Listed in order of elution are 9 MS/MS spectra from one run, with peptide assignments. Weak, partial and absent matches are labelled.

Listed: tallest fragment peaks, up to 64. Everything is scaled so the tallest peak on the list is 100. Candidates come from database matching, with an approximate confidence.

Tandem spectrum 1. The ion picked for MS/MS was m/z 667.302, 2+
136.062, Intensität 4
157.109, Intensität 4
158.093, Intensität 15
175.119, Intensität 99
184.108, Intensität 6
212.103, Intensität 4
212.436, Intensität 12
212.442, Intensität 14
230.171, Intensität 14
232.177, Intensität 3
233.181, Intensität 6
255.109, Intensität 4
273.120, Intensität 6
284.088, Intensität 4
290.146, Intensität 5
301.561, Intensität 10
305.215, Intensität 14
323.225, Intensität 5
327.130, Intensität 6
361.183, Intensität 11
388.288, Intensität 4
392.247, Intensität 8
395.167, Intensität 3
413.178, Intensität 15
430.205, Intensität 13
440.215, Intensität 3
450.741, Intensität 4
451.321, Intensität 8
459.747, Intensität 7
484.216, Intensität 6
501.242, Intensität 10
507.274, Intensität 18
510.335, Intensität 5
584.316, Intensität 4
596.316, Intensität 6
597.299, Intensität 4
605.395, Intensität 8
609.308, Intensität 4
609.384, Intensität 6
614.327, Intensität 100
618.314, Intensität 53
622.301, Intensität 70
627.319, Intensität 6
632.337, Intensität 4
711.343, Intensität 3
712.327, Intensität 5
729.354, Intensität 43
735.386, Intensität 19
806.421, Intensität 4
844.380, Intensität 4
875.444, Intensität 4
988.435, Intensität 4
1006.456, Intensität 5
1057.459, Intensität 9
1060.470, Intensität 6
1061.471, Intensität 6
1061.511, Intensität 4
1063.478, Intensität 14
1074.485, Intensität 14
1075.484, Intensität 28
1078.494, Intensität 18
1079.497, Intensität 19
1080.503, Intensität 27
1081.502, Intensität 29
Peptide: [TMTpro]-SDDIAS[Phospho]ADR
ID confidence: very high, 99%
Modified residues: a TMTpro tag on the N-terminus and phosphorylation on S6 | Intensity explained: 57% | Cleavages seen: 8 of 8 | Source protein: CaM kinase-like vesicle-associated protein (Camkv, Q3UHL1) | Location: 387-395
Fragment matches: 157.109: y1-H2O | 158.093: y1-NH3 | 175.119: y1 | 273.120: y2-NH3 | 290.146: y2 | 305.215: intact tag | 361.183: y3 | 392.247: b1 | 430.205: y4-H3PO4 | 501.242: y5-H3PO4 | 507.274: b2 | 614.327: y6-H3PO4 | 618.314: prec-H3PO4++ | 622.301: b3 | 729.354: y7-H3PO4 | 735.386: b4 | 806.421: b5 | 844.380: y8-H3PO4 | 875.444: b6-H3PO4 | 1061.511: b8-H3PO4

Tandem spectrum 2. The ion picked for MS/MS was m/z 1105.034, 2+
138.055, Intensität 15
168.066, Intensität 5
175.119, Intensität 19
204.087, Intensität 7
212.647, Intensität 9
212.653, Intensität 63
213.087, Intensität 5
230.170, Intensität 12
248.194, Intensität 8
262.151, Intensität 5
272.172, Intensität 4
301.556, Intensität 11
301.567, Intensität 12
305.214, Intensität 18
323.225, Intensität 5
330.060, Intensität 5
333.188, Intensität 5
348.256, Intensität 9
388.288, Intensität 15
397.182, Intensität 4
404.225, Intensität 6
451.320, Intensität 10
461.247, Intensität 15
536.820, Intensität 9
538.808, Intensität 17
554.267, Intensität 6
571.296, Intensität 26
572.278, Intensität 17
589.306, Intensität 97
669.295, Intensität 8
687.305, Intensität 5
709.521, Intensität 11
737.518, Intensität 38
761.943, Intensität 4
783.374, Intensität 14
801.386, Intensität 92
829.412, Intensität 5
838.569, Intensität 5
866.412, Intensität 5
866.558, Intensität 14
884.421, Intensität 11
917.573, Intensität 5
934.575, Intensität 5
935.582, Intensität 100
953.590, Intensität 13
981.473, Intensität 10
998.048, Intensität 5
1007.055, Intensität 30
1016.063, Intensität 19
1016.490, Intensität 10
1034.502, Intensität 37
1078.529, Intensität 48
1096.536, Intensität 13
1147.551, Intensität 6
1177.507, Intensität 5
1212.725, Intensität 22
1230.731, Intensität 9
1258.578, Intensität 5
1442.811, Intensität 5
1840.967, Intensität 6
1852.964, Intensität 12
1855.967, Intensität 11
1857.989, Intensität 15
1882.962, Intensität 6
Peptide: [TMTpro]-K[TMTpro]ES[Phospho]PPT[Phospho]PDQGAASR
ID confidence: very high, 99%
Modified residues: a TMTpro tag on the N-terminus, a TMTpro tag on K1, phosphorylation on S3 and phosphorylation on T6 | Intensity explained: 53% | Cleavages seen: 9 of 13 | Source protein: Serine/threonine-protein kinase PAK 5 (Pak5, Q8C015) | Location: 102-115
Fragment matches: 175.119: y1 | 213.087: internal PD | 262.151: y2 | 305.214: intact tag | 333.188: y3 | 404.225: y4 | 461.247: y5 | 571.296: y6-H2O | 572.278: y6-NH3 | 589.306: y6 | 687.305: y7-NH3 | 709.521: a1 | 737.518: b1 | 783.374: y8-H2O | 801.386: y8 | 838.569: a2 | 866.558: b2 | 884.421: y9-H3PO4 | 935.582: b3-H3PO4 | 981.473: y10-H3PO4 | 1078.529: y11-H3PO4

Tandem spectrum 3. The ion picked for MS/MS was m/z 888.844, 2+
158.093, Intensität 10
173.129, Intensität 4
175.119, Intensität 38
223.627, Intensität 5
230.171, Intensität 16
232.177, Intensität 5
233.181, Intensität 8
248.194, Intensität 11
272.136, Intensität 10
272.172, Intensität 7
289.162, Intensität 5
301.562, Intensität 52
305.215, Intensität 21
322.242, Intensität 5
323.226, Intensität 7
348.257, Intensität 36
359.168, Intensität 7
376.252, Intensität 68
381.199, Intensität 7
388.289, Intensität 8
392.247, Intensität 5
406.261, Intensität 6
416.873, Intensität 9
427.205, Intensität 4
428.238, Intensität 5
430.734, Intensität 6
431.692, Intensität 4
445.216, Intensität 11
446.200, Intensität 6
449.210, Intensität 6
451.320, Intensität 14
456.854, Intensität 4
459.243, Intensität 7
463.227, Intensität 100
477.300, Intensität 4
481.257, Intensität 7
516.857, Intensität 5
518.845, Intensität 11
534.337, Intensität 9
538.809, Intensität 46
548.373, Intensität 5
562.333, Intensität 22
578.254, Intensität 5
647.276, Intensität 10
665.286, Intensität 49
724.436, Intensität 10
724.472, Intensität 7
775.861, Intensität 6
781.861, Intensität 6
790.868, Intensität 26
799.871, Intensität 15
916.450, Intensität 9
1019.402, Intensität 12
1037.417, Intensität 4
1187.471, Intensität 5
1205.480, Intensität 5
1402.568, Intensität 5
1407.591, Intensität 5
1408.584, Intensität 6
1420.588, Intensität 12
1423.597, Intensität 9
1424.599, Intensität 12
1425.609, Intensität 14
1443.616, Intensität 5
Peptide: [TMTpro]-AWS[Phospho]S[Phospho]TDSDSSNR
ID confidence: low, 55%
Alternatives: [TMTpro]-AWSS[Phospho]T[Phospho]DSDSSNR [very low, 25%]; [TMTpro]-AWS[Phospho]ST[Phospho]DSDSSNR [very low, 20%]
Source protein: cAMP-regulated phosphoprotein 21 (Arpp21, Q9DCB4) | Location: 359-370
Fragment matches (best match): 158.093: y1-NH3 | 175.119: y1 | 272.136: y2-NH3 | 289.162: y2 | 305.215: intact tag | 348.257: a1 | 359.168: y3-NH3 | 376.252: b1 | 445.216: y4-H2O | 446.200: y4-NH3 | 463.227: y4 | 534.337: a2 | 562.333: b2 | 578.254: y5 | 647.276: y6-H2O | 665.286: y6

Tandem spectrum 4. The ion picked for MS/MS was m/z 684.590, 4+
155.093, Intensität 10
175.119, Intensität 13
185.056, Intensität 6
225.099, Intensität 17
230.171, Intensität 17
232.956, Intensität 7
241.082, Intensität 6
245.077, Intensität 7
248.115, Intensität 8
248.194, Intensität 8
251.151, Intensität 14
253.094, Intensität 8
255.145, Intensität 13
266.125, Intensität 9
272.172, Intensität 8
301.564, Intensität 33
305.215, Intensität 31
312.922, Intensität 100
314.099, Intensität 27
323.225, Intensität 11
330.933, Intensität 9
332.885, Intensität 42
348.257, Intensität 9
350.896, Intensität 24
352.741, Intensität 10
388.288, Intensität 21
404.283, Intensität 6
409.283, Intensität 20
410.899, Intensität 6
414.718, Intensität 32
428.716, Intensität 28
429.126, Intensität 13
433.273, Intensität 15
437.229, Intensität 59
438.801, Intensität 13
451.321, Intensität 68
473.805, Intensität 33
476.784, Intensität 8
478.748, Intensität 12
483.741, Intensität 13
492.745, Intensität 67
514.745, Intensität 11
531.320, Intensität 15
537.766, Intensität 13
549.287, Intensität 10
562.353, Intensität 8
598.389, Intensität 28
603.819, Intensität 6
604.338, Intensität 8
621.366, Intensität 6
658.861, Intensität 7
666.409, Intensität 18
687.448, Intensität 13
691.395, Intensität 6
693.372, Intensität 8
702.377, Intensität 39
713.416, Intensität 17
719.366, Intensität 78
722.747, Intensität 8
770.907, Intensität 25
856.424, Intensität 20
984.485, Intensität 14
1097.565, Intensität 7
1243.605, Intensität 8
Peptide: [TMTpro]-QGGGDHQIHSAS[Phospho]DDEIPRK[TMTpro]
ID confidence: high, 85%
Alternatives: [TMTpro]-QGGGDHQIHS[Phospho]ASDDEIPRK[TMTpro] [very low, 10%]
Modified residues: a TMTpro tag on the N-terminus, phosphorylation on S12 and a TMTpro tag on K19 | Intensity explained: 42% | Cleavages seen: 11 of 18
Fragment matches (best match): 305.215: intact tag | 352.741: y3++ | 409.283: y4++ | 428.716: b6++ | 433.273: b1 | 451.321: y1 | 473.805: y5++ | 483.741: b7-H2O++ | 492.745: b7++ | 531.320: y6++ | 549.287: b8++ | 604.338: b4 | 658.861: y9-H3PO4++ | 687.448: y3-NH3 | 702.377: y10-H3PO4++ | 719.366: b5 | 770.907: y11-H3PO4++ | 856.424: b6 | 984.485: b7 | 1097.565: b8

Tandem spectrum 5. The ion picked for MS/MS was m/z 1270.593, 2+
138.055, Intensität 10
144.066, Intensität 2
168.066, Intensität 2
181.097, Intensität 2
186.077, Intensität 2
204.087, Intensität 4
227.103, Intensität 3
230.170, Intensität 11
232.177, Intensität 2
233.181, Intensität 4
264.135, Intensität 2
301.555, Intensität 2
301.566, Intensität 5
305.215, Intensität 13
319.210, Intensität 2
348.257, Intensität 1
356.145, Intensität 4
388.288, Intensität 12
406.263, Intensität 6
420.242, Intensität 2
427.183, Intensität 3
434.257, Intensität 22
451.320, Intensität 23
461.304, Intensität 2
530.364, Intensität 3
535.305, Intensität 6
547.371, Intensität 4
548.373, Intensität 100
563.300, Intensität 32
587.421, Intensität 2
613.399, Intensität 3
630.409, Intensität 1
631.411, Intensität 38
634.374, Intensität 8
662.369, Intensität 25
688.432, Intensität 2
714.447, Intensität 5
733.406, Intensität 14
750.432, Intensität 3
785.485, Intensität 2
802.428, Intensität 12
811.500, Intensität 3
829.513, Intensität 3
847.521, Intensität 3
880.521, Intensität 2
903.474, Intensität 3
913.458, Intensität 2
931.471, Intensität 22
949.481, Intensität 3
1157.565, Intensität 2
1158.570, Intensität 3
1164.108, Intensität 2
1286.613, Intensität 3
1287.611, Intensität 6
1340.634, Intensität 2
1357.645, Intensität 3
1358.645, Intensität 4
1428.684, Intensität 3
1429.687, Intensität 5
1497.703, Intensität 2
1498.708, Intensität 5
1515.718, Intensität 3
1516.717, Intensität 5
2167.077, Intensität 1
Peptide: [TMTpro]-EEVASEPEEAAS[Phospho]PTT[Phospho]PK[TMTpro]
ID confidence: low, 50%
Alternatives: [TMTpro]-EEVAS[Phospho]EPEEAASPTT[Phospho]PK[TMTpro] [low, 40%]; [TMTpro]-EEVAS[Phospho]EPEEAAS[Phospho]PTTPK[TMTpro] [very low, 5%]
Source protein: Nucleolar protein 56 (Nop56, Q9D6Z1) | Location: 532-548
Fragment matches (best match): 227.103: internal EP | 305.215: intact tag | 356.145: internal EPE | 406.263: a1 | 427.183: internal PEEA | 434.257: b1 | 451.320: y1 | 530.364: y2-H2O | 535.305: a2 | 548.373: y2 | 563.300: b2 | 631.411: y3-H3PO4 | 634.374: a3 | 662.369: b3 | 733.406: b4 | 802.428: b5-H2O | 829.513: y5-H3PO4 | 931.471: b6-H2O | 949.481: b6 | 1157.565: b8-H2O | 1158.570: b8-H2O isotope | 1286.613: b9-H2O | 1357.645: b10-H2O | 1358.645: b10-H2O isotope | 1428.684: b11-H2O | 1429.687: b11-H2O isotope | 1515.718: b12-H3PO4 | 1516.717: b12-H3PO4 isotope

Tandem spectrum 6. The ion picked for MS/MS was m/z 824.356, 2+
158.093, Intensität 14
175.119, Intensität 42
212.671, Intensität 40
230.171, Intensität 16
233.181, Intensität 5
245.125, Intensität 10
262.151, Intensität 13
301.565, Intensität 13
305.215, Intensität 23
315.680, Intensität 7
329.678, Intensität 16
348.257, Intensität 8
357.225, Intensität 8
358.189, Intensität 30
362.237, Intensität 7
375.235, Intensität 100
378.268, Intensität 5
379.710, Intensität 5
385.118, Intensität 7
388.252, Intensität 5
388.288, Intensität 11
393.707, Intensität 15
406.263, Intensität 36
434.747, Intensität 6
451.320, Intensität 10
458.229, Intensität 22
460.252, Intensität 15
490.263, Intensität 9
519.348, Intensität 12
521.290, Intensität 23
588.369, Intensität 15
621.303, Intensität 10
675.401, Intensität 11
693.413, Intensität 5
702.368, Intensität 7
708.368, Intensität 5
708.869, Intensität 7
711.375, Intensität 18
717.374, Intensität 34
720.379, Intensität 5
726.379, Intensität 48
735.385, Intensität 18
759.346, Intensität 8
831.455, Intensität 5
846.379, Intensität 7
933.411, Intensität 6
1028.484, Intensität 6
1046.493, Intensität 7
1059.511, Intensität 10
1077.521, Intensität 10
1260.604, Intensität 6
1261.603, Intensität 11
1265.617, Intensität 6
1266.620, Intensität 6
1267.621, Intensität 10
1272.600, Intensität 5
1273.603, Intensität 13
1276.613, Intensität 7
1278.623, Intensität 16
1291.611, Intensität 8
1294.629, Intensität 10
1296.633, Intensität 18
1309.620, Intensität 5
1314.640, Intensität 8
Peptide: [TMTpro]-TLSSS[Phospho]S[Phospho]MDLSR
ID confidence: low, 40%
Alternatives: [TMTpro]-TLS[Phospho]SS[Phospho]SMDLSR [very low, 20%]; [TMTpro]-TLS[Phospho]SSS[Phospho]MDLSR [very low, 20%]; [TMTpro]-TLSS[Phospho]S[Phospho]SMDLSR [very low, 5%]
Source protein: Kinesin light chain (Klc2, Q91YS4) | Location: 603-613
Fragment matches (best match): 158.093: y1-NH3 | 175.119: y1 | 245.125: y2-NH3 | 262.151: y2 | 305.215: intact tag | 357.225: y3-H2O | 375.235: y3 | 378.268: a1 | 406.263: b1 | 490.263: y4 | 519.348: b2 | 588.369: b3-H2O | 621.303: y5 | 675.401: b4-H2O | 693.413: b4

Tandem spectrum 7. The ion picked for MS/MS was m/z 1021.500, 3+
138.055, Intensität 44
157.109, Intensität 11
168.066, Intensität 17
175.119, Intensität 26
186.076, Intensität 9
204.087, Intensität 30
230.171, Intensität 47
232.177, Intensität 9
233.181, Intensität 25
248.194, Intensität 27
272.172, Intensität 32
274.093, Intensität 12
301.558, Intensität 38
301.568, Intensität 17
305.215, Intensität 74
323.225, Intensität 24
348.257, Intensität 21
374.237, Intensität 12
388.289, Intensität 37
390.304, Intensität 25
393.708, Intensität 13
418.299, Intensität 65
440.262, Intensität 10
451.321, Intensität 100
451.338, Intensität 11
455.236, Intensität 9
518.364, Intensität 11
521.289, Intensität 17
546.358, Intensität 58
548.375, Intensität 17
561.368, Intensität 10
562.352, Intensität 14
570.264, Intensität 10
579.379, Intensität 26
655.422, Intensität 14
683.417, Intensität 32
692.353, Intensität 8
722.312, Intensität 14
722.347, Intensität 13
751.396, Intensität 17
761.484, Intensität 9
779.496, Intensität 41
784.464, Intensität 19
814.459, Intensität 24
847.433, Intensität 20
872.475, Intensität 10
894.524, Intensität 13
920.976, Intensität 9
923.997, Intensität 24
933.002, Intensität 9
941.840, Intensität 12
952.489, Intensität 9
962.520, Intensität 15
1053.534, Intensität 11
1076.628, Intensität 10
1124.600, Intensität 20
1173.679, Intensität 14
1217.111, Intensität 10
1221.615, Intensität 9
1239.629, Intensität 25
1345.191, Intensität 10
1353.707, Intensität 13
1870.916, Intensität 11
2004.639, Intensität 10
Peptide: [TMTpro]-LQHTGPADDGATRS[Phospho]PS[Phospho]IDSIQK[TMTpro]
ID confidence: high, 90%
Alternatives: [TMTpro]-LQHTGPADDGAT[Phospho]RSPS[Phospho]IDSIQK[TMTpro] [very low, 5%]
Modified residues: a TMTpro tag on the N-terminus, phosphorylation on S14, phosphorylation on S16 and a TMTpro tag on K22 | Intensity explained: 45% | Cleavages seen: 10 of 21 | Source protein: Plakophilin-4 (Pkp4, Q68FH0) | Location: 496-517
Fragment matches (best match): 305.215: intact tag | 390.304: a1 | 418.299: b1 | 451.321: y1 | 518.364: a2 | 546.358: b2 | 561.368: y2-H2O | 562.352: y2-NH3 | 579.379: y2 | 655.422: a3 | 683.417: b3 | 761.484: y4-H2O | 779.496: y4 | 784.464: b4 | 847.433: b14-H3PO4++ | 894.524: y5 | 1076.628: y7-H3PO4 | 1124.600: b8 | 1173.679: y8-H3PO4 | 1221.615: b9-H2O | 1239.629: b9

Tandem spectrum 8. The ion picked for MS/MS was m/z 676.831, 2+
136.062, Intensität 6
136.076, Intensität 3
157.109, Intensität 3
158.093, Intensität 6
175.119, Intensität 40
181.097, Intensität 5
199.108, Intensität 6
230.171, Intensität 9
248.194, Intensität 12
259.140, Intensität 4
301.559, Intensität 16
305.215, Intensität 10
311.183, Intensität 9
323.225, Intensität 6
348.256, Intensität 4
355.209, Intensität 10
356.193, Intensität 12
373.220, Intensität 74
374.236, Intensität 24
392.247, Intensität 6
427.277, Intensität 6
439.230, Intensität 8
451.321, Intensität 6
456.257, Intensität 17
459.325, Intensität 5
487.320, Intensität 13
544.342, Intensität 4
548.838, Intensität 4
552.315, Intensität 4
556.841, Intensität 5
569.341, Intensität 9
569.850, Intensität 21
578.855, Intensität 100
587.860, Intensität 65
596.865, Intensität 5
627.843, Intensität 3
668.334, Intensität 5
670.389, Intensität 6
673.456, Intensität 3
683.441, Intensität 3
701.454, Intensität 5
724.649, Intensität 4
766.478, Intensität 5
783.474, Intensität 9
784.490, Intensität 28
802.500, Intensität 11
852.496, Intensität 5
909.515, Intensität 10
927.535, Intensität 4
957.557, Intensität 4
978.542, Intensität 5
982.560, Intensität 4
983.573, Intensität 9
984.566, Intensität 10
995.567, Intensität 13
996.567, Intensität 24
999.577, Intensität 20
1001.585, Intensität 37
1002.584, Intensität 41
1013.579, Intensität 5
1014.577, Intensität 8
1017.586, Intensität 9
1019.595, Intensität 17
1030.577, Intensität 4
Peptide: [TMTpro]-S[Phospho]LTLT[Phospho]PTR
ID confidence: very high, 98%
Modified residues: a TMTpro tag on the N-terminus, phosphorylation on S1 and phosphorylation on T5 | Intensity explained: 27% | Cleavages seen: 2 of 7
Fragment matches: 157.109: y1-H2O | 158.093: y1-NH3 | 175.119: y1 | 259.140: y2-NH3 | 305.215: intact tag | 355.209: y3-H2O | 356.193: y3-NH3 | 373.220: y3 | 392.247: y7-H3PO4++ | 456.257: y4-H3PO4 | 487.320: b2-H3PO4 | 569.341: y5-H3PO4 | 627.843: prec-H3PO4++ | 668.334: b3-H2O | 670.389: y6-H3PO4 | 701.454: b4-H3PO4 | 783.474: y7-H3PO4

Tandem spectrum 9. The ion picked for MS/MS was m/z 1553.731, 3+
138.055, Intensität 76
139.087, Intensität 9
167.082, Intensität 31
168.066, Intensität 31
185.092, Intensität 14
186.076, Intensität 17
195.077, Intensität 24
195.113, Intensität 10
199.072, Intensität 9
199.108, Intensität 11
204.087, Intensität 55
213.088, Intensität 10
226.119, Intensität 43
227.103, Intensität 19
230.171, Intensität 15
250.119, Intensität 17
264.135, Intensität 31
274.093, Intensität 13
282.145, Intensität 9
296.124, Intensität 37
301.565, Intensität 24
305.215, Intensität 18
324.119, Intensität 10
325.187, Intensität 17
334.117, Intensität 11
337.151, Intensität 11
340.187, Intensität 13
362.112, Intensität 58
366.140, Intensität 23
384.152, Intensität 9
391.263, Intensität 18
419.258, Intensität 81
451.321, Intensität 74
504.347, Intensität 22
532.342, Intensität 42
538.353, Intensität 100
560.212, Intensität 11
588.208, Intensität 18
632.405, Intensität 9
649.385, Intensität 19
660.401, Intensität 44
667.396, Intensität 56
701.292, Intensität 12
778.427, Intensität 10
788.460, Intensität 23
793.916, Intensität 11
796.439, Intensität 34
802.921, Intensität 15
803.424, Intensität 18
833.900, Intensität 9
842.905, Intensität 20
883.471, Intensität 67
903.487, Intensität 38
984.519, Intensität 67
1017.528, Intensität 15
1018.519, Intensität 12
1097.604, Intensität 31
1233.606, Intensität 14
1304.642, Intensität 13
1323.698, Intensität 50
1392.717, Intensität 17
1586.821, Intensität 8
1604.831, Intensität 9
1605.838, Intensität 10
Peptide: [TMTpro]-NIQQDNSEAGTQPQVQTDGQQTSQSPPS[Phospho]PELTSEESK[TMTpro]
ID confidence: moderate, 70%
Alternatives: [TMTpro]-NIQQDNSEAGTQPQVQTDGQQTSQS[Phospho]PPSPELTSEESK[TMTpro] [very low, 15%]
Source protein: Heat shock protein 105 kDa (Hsph1, Q61699) | Location: 531-567
Fragment matches (best match): 167.082: internal SP-H2O | 185.092: internal SP | 195.113: internal PP | 199.108: internal PE-CO | 226.119: internal QP | 227.103: internal PE | 264.135: internal SPP-H2O | 282.145: internal SPP | 305.215: intact tag | 325.187: internal PQV | 340.187: internal PEL | 362.112: internal PPS[Phospho] | 391.263: a1 | 419.258: b1 | 451.321: y1 | 504.347: a2 | 532.342: b2 | 538.353: y2 | 588.208: internal PPS[Phospho]PE | 632.405: a3 | 649.385: y3-H2O | 660.401: b3 | 667.396: y3 | 701.292: internal PPS[Phospho]PEL | 778.427: y4-H2O | 788.460: b4 | 793.916: y12-H3PO4++ | 796.439: y4 | 833.900: y12-H2O++ | 842.905: y12++ | 883.471: y5 | 903.487: b5 | 984.519: y6 | 1017.528: b6 | 1097.604: y7 | 1233.606: b8 | 1304.642: b9 | 1323.698: y9 | 1392.717: y10-H3PO4 | 1586.821: y12-H3PO4

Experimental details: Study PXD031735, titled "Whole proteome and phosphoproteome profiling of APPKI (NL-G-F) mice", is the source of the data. Sample from Mus musculus. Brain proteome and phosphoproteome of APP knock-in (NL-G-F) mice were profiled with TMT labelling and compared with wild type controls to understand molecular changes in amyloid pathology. Sample conditions: material: brain. Digestion of the proteins employed trypsin. How were the spectra acquired? On Q Exactive HF, using HCD.